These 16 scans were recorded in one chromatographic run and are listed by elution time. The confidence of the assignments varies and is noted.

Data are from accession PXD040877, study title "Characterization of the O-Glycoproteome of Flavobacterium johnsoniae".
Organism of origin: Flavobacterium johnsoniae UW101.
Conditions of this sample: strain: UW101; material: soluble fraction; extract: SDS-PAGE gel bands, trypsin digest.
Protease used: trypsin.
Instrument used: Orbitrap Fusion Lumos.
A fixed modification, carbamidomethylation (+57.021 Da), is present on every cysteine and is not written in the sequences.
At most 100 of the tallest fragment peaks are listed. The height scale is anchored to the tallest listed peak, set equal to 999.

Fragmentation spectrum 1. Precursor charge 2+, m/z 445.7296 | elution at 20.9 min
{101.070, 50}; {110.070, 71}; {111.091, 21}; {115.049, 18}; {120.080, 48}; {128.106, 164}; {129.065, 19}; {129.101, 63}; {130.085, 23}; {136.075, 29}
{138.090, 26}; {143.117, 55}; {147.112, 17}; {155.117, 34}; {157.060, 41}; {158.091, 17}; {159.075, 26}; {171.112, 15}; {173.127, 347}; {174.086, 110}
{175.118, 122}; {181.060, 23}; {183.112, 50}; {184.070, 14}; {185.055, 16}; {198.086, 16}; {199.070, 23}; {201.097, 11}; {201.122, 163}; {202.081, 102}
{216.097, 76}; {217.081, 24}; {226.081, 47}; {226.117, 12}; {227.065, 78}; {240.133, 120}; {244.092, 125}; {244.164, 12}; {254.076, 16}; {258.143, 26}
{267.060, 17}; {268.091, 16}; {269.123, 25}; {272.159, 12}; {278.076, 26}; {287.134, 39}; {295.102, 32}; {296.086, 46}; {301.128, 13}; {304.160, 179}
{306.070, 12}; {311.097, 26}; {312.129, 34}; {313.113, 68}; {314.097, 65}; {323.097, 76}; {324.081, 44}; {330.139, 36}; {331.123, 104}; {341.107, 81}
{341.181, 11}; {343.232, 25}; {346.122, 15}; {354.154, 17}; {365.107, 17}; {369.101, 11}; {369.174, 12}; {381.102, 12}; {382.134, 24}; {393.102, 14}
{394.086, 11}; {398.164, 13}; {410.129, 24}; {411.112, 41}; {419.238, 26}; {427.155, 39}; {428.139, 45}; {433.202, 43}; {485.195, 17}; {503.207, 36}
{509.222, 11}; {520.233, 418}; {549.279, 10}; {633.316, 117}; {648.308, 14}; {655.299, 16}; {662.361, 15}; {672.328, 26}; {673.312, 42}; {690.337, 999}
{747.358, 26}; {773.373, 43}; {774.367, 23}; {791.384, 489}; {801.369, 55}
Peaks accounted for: nothing assigned
Peptide candidates: none found

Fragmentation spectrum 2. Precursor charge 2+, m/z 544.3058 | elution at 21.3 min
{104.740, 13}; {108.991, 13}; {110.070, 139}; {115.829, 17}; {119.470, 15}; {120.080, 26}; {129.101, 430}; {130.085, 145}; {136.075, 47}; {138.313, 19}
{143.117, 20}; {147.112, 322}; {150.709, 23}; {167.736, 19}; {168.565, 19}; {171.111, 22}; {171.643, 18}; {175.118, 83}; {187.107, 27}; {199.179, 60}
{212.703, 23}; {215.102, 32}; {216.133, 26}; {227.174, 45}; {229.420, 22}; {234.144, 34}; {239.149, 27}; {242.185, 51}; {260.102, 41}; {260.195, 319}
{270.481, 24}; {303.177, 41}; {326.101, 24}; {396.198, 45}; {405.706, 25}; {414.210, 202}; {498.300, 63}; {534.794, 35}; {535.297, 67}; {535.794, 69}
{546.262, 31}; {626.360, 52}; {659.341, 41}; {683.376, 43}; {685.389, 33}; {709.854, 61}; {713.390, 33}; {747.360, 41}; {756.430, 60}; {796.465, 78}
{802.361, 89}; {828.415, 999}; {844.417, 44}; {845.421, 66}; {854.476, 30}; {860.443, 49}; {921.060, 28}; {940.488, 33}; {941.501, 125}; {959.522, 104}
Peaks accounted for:
y(1)-H2O	129.101
y(1)-NH3	130.085
y(1)	147.112
b(2)-NH3	239.149
y(2)-H2O	242.185
y(2)	260.195
b(7)-H2O 2+	405.706
b(4)	498.300
precursor-H2O 2+	535.297
precursor-NH3 2+	535.794
b(5)	626.360
y(6)-H2O	685.389
b(6)	713.390
b(7)	828.415
b(8)	941.501
Peptide candidates:
1) VRELQSDIK - probable, 85%
Mods: none | Elemental formula: C46H82N14O16 | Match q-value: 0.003 | Protein: Response regulator receiver protein (Fjoh_4846, A5FAC4)

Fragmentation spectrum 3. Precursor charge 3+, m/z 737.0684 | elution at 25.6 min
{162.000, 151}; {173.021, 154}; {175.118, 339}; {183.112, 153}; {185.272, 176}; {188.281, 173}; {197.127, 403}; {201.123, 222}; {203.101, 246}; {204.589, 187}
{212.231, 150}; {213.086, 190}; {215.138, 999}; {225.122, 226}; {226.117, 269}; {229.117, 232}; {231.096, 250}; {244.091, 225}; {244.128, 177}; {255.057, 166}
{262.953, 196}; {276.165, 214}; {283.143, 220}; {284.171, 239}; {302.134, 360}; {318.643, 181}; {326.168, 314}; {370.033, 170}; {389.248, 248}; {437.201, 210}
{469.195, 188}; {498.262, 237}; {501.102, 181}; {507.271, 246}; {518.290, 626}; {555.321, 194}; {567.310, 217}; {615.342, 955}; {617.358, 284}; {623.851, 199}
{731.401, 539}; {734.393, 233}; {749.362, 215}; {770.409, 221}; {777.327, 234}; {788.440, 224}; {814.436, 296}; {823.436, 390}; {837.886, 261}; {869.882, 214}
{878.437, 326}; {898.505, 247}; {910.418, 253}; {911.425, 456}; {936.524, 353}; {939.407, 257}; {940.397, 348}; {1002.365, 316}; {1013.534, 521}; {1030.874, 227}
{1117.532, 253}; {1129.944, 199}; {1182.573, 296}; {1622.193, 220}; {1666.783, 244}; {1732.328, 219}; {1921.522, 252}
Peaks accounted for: nothing assigned
Peptide candidates: unidentified

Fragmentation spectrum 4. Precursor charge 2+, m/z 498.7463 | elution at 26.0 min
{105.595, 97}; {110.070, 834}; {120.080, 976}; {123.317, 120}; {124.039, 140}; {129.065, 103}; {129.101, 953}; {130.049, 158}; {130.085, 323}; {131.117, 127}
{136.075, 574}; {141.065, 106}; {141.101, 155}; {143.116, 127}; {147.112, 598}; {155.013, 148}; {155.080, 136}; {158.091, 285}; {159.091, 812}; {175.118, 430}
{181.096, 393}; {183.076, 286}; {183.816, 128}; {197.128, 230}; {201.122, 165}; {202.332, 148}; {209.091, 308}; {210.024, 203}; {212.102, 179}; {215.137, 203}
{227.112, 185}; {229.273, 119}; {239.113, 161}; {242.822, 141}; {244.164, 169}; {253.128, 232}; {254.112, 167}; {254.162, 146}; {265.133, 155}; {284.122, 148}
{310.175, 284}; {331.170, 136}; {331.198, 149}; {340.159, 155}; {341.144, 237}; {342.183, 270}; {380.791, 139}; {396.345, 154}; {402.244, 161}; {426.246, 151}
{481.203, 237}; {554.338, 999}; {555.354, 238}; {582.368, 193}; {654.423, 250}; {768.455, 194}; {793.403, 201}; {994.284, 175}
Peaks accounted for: nothing assigned
Peptide candidates: not identified

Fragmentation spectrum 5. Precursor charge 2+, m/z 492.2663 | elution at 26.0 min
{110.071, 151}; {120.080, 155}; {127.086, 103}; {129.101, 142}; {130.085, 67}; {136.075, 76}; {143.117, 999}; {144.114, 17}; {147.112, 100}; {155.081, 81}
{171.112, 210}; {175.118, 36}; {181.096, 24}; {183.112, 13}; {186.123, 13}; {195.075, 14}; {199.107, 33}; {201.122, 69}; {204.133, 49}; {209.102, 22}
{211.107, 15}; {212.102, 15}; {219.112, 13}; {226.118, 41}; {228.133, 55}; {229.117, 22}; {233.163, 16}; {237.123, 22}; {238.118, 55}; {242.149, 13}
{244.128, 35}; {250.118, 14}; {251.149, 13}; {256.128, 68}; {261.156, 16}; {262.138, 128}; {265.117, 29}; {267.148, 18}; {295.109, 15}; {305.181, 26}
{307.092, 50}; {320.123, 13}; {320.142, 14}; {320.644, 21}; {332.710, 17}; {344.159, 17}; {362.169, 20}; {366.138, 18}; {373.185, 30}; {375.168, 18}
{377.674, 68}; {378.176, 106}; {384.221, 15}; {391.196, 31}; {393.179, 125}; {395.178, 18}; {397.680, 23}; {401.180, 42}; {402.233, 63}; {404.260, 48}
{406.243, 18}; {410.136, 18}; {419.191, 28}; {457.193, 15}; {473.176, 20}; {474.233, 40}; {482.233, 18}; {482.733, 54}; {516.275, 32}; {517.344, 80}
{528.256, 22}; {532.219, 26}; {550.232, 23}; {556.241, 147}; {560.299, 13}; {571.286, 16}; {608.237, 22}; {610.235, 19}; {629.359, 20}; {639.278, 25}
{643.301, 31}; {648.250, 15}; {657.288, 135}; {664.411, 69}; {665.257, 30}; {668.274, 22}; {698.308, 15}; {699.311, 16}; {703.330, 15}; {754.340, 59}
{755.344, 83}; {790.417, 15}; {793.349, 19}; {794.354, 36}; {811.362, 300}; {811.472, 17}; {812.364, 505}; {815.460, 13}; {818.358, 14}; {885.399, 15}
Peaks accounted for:
imm F	120.080
y(1)	175.118
b(3)	320.123
y(5) 2+	332.710
y(3)	404.260
y(6) 2+	406.243
y(4)	517.344
y(5)	664.411
y(6)	811.472
Peptide candidates:
1) GDFFITKR - favoured, 65%
Apparently also in the isolation window: GIGPTYMDK, 2+, precursor 491.24. Ions: y(1) 147.112, b(2) 171.112, b(3) 228.133, y(2) 262.138, y(3) 393.179, y(4) 556.241, y(5) 657.288, y(6) 754.340, y(7) 811.362

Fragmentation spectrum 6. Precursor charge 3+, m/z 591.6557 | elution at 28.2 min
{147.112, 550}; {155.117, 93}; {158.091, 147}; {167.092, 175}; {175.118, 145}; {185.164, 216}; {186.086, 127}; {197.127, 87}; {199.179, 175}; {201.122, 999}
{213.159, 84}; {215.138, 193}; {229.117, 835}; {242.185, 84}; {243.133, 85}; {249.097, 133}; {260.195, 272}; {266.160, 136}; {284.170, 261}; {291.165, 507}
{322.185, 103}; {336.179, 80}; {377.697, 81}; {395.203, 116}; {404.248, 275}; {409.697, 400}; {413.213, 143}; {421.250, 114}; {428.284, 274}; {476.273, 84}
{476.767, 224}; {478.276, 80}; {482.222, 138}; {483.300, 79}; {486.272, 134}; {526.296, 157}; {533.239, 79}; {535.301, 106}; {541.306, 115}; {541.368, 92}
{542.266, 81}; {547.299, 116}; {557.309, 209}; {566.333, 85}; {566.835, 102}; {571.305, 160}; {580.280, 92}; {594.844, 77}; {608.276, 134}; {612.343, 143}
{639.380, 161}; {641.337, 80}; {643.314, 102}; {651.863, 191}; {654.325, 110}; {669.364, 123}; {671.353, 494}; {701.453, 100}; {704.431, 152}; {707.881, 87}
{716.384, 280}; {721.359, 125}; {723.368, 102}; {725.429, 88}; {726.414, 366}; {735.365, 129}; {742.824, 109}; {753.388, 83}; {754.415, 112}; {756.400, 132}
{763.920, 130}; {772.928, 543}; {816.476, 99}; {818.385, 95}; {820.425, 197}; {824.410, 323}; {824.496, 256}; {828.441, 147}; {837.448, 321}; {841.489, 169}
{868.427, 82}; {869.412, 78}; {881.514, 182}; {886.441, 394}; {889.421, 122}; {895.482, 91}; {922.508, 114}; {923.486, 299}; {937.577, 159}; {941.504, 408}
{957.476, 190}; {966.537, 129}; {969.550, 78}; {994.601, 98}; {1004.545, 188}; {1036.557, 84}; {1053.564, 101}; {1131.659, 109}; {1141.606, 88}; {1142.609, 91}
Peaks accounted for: nothing assigned
Peptide candidates: unidentified
Several fragments fit a peptide of similar m/z: VIQHYLPALK, 2+, precursor 591.35. Ions: y(1) 147.112, b(2) 213.159, y(2) 260.195, y(4) 428.284, b(4) 478.276, y(5) 541.368, b(5) 641.337, y(6) 704.431, y(7) 841.489, b(8) 922.508, y(8) 969.550

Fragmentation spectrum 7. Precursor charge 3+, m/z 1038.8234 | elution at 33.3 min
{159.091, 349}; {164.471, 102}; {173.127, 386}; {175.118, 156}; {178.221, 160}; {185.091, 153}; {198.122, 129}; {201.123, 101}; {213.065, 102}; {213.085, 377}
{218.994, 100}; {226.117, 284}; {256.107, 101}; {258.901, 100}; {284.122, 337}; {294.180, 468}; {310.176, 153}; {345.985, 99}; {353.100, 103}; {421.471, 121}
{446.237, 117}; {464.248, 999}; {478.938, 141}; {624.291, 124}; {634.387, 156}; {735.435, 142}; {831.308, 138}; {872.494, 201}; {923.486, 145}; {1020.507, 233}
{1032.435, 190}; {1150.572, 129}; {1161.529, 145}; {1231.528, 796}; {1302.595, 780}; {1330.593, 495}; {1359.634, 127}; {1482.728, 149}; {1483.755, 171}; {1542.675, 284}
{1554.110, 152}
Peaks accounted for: nothing assigned
Peptide candidates: unidentified

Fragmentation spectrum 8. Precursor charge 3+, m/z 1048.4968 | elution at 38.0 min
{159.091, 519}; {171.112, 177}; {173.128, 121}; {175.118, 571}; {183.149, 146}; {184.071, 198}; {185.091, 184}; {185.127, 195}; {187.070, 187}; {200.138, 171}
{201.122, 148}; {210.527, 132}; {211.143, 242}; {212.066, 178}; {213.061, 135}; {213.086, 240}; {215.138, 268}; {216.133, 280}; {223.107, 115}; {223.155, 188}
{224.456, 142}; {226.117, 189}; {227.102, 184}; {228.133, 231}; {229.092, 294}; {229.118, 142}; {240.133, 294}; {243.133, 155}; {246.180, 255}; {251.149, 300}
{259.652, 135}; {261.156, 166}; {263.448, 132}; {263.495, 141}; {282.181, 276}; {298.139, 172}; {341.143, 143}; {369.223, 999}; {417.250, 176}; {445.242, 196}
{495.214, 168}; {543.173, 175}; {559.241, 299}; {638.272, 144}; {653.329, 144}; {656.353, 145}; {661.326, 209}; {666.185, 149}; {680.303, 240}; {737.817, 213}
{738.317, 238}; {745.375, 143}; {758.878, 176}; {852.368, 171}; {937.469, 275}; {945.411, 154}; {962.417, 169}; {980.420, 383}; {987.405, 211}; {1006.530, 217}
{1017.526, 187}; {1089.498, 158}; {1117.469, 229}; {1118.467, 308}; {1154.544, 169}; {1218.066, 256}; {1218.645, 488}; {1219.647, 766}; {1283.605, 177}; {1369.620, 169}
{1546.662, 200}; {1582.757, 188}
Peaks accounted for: nothing assigned
Peptide candidates: no reliable match

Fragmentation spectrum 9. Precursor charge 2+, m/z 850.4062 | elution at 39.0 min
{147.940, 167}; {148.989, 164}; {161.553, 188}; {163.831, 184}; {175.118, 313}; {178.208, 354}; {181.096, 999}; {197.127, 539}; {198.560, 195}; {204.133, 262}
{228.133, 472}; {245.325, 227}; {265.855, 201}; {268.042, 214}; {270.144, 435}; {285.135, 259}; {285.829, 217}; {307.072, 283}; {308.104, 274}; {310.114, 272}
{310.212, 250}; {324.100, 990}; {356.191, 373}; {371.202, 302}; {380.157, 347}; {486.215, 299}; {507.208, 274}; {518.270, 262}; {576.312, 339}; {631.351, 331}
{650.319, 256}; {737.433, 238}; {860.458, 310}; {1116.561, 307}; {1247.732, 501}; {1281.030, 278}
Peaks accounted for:
b(2)	324.100
y(3)	371.202
y(4)	518.270
y(5)	631.351
y(10)	1116.561
Peptide candidates:
1) YCFIADADIIFHSK - probable, 90%
Mods: only the fixed ones | Elemental formula: C79H114N18O22S | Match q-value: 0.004 | Protein: Candidate beta-glycosyltransferase Glycosyltransferase family 2 (Fjoh_0309, A5FN78)

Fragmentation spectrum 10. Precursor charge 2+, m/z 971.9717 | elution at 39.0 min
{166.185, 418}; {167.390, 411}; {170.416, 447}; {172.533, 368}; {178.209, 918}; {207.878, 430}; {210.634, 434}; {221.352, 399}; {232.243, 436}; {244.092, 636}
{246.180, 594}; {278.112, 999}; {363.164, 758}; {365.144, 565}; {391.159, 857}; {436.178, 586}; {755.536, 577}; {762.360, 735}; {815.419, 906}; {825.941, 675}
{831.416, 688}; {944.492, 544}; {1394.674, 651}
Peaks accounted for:
y(2)	246.180
SYN internal	365.144
b(4)	436.178
y(7)	831.416
y(8)	944.492
y(12)	1394.674
Peptide candidates:
1) ASYNISEAYIYSSTFVK - probable, 90%
Mods: none | Elemental formula: C90H131N19O29 | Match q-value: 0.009 | Protein: SusC-like TonB-dependent receptor (Fjoh_4500, A5FBC3)

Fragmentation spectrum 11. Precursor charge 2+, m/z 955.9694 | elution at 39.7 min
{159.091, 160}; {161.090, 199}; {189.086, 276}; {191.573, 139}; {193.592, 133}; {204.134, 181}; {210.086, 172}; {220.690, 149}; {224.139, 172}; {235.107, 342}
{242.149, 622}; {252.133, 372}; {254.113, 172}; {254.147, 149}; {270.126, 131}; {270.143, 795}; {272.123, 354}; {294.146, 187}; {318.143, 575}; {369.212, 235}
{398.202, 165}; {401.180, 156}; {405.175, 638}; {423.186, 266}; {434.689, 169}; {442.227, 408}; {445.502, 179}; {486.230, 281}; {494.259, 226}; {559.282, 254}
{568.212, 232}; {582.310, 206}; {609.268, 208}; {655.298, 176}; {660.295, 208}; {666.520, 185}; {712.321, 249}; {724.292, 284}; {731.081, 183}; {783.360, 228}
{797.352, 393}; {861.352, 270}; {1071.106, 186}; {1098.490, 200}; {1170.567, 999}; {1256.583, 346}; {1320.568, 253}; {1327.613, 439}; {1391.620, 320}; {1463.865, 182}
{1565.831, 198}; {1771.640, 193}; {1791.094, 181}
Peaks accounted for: nothing assigned
Peptide candidates: unassigned

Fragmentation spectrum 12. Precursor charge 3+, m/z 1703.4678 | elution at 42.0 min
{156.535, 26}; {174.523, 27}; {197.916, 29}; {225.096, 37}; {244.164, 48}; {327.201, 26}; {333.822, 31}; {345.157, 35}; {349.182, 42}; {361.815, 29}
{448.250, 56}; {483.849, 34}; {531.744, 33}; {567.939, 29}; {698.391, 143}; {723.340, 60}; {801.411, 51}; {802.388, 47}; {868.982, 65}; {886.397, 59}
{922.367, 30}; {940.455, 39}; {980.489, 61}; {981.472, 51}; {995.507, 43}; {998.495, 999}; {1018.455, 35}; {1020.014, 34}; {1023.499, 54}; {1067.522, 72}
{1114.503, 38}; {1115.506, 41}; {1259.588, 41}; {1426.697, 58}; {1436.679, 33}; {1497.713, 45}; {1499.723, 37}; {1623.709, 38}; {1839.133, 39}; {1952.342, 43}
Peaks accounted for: nothing assigned
Peptide candidates: none found

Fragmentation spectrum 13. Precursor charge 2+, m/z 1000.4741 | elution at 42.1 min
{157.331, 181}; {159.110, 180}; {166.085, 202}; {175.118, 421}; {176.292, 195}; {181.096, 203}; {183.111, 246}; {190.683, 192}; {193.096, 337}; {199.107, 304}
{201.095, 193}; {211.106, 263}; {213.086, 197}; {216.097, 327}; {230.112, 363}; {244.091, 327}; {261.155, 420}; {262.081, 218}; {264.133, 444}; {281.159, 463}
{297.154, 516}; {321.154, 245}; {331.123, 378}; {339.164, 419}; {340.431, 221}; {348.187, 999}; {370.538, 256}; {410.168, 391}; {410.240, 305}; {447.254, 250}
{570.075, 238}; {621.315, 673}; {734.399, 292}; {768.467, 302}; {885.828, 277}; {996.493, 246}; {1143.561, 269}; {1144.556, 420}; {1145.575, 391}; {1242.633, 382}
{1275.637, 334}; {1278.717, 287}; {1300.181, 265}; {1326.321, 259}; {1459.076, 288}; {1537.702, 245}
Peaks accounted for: nothing assigned
Peptide candidates: unassigned

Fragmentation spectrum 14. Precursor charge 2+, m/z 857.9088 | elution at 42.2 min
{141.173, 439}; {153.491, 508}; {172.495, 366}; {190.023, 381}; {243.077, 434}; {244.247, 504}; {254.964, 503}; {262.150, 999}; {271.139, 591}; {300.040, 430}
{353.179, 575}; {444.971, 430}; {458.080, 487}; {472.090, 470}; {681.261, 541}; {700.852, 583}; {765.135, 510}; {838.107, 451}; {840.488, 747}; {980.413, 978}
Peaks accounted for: nothing assigned
Peptide candidates: none found

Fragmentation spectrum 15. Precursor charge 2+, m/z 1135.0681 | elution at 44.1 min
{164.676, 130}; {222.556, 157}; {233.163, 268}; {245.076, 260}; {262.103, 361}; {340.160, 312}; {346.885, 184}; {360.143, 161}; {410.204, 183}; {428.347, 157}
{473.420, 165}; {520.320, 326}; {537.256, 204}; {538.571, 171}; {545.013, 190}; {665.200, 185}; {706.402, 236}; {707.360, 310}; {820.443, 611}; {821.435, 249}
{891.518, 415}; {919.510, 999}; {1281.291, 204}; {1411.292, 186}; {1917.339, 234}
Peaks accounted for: nothing assigned
Peptide candidates: no confident match

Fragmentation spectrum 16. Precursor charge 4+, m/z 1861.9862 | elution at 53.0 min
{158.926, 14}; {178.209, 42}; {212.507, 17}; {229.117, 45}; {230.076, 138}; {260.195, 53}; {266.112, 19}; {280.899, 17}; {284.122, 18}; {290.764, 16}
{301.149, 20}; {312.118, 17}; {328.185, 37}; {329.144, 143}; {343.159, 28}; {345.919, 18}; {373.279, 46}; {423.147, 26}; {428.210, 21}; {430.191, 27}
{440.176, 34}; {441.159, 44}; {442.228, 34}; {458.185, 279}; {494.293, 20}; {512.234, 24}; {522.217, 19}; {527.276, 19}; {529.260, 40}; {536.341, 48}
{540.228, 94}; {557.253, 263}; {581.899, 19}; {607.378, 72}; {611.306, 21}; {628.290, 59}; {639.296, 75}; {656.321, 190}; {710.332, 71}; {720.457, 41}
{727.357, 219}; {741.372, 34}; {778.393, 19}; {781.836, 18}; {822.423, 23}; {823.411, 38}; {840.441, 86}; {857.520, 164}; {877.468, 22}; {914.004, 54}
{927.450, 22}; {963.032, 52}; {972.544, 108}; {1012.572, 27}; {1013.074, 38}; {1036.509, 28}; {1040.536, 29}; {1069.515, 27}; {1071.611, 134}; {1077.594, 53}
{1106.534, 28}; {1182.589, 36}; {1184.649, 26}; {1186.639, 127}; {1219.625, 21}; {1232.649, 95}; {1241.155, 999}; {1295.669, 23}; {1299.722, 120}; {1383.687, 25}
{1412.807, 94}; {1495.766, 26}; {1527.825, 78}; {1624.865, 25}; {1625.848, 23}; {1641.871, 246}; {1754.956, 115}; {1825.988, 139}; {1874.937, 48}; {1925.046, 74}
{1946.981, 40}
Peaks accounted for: nothing assigned
Peptide candidates: no confident match